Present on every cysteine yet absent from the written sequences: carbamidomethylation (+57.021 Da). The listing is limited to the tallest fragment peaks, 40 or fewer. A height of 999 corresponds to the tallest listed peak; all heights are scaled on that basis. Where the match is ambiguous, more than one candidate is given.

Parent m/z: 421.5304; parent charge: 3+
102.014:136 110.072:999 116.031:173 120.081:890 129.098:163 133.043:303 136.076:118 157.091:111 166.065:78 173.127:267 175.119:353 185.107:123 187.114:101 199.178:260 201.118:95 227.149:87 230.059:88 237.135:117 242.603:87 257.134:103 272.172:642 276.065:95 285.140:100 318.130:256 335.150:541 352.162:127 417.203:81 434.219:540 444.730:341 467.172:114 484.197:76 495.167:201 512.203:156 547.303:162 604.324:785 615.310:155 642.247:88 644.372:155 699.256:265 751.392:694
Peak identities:
  175.119 y1
  335.150 y2
  434.219 y3
  547.303 y4
  604.324 y5
  751.392 y6
  444.730 y7++
  276.065 b2
  133.043 a1
  237.135 int VH
  352.162 int DVH
  110.072 imm H
  120.081 imm F
Shortlist:
1. CDVHFGLVCR [high, 99%]
PTMs: only the fixed ones; Explained intensity: 58%; Bonds covered: 8 of 9; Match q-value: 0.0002; Observed mass: 1261.569 Da; Peptide ends: one end was not made by the enzyme

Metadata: Taxonomy: Homo sapiens. Experimental condition: material: saliva. Digested with trypsin. Recorded on Q Exactive.